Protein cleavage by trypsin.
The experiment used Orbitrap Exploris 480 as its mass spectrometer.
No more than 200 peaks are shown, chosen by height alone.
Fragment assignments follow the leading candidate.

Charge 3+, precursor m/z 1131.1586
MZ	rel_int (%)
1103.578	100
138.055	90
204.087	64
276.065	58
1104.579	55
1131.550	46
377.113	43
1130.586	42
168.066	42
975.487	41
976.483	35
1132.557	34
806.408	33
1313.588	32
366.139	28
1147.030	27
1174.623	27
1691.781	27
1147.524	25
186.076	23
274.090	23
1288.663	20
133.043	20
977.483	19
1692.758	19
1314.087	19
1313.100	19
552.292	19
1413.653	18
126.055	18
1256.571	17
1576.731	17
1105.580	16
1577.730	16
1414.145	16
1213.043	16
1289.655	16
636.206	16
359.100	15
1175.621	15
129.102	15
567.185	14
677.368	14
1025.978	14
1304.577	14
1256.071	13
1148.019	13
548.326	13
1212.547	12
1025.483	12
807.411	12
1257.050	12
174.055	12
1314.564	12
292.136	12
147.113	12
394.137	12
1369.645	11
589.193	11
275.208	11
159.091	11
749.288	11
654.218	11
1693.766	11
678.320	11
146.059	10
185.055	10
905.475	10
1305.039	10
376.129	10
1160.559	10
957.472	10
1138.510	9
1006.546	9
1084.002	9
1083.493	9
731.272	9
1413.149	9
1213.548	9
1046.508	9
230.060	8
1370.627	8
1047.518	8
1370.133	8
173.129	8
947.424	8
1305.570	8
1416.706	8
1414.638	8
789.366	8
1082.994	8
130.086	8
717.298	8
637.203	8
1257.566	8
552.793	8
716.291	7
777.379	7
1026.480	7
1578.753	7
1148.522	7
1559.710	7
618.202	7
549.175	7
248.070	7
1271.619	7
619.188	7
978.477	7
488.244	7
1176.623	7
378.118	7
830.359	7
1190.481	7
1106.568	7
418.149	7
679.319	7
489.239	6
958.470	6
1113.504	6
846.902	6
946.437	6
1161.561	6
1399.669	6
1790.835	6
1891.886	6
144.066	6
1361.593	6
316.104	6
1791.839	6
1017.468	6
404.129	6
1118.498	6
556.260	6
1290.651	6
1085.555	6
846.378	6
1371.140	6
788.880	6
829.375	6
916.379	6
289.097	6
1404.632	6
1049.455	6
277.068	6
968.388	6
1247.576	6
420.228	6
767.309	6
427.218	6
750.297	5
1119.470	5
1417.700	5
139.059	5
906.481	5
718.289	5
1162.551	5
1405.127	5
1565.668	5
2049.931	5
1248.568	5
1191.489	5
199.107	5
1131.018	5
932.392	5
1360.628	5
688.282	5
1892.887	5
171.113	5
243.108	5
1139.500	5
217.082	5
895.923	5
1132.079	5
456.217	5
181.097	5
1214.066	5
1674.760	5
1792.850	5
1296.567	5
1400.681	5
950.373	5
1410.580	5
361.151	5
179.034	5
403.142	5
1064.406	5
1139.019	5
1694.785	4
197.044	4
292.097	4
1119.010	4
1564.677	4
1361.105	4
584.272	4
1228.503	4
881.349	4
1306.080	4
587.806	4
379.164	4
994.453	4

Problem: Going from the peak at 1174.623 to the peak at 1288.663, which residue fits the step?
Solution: The difference is 114.040, which corresponds to asparagine (N), residue mass 114.043.

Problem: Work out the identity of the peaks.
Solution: 147.113 -> y1, 275.208 -> y2, 548.326 -> y4, 677.368 -> y5, 806.408 -> y6, 905.475 -> y7, 1103.578 -> y9, 552.292 -> y9++, 1174.623 -> y10, 587.806 -> y10++, 1288.663 -> y11, 1416.706 -> y12, 1576.731 -> y13, 788.880 -> y13++, 1691.781 -> y14, 846.378 -> y14++, 1790.835 -> y15, 895.923 -> y15++, 1891.886 -> y16, 946.437 -> y16++, 2049.931 -> y18, 1025.483 -> y18++, 1082.994 -> y19++, 1118.498 -> y20++, 1147.030 -> y21++, 1212.547 -> y22++, 1256.071 -> y23++, 1313.100 -> y24++, 1369.645 -> y25++, 1413.149 -> y26++, 276.065 -> b2, 377.113 -> b3, 567.185 -> b4, 654.218 -> b5, 767.309 -> b6, 881.349 -> b7, 968.388 -> b8, 129.102 -> y1-H2O, 130.086 -> y1-NH3, 789.366 -> y6-NH3, 1085.555 -> y9-H2O, 1271.619 -> y11-NH3, 1399.669 -> y12-NH3, 1559.710 -> y13-NH3, 1674.760 -> y14-NH3, 1138.510 -> y21-NH3++, 1304.577 -> y24-NH3++, 1360.628 -> y25-H2O++, 1361.105 -> y25-NH3++, 1404.632 -> y26-NH3++, 359.100 -> b3-H2O, 549.175 -> b4-H2O, 636.206 -> b5-H2O, 749.288 -> b6-H2O, 950.373 -> b8-H2O, 133.043 -> a1, 248.070 -> a2, 171.113 -> PT-CO internal, 181.097 -> PT-H2O internal, 199.107 -> PT internal, 217.082 -> DT internal, 243.108 -> QN internal, 289.097 -> C[Carbamidomethyl]Q internal, 361.151 -> TW[Trp->Kynurenin]S-H2O internal, 379.164 -> TW[Trp->Kynurenin]S internal, 403.142 -> C[Carbamidomethyl]QN internal, 427.218 -> PTVE internal, 556.260 -> PTVEE internal, 716.291 -> PTVEEC[Carbamidomethyl] internal, 159.091 -> imm(W), 277.068 -> b2 iso1, 378.118 -> b3 iso1, 552.793 -> y9++ iso1, 750.297 -> b6-H2O iso1, 807.411 -> y6 iso1, 906.481 -> y7 iso1, 1025.978 -> y18++ iso1, 1026.480 -> y18++ iso2, 1083.493 -> y19++ iso1, 1084.002 -> y19++ iso2, 1104.579 -> y9 iso1, 1105.580 -> y9 iso2, 1139.019 -> y21-NH3++ iso1, 1147.524 -> y21++ iso1, 1148.019 -> y21++ iso2, 1148.522 -> y21++ iso3, 1175.621 -> y10 iso1, 1176.623 -> y10 iso2, 1213.043 -> y22++ iso1, 1213.548 -> y22++ iso2, 1256.571 -> y23++ iso1, 1289.655 -> y11 iso1, 1290.651 -> y11 iso2, 1400.681 -> y12-NH3 iso1, 1405.127 -> y26-NH3++ iso1, 1413.653 -> y26++ iso1, 1414.145 -> y26++ iso2, 1414.638 -> y26++ iso3, 1417.700 -> y12 iso1, 1577.730 -> y13 iso1, 1791.839 -> y15 iso1, 1792.850 -> y15 iso2, 1892.887 -> y16 iso1

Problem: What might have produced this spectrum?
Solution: C[Carbamidomethyl]DTW[Trp->Kynurenin]SINSMGADGTTVDC[Carbamidomethyl]QNAPTVEEC[Carbamidomethyl]LKK (0.90)

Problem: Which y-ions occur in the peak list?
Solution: y1, y2, y4, y5, y6, y7, y9, y10, y11, y12, y13, y14, y15, y16, y18, y19, y20, y21, y22, y23, y24, y25 and y26.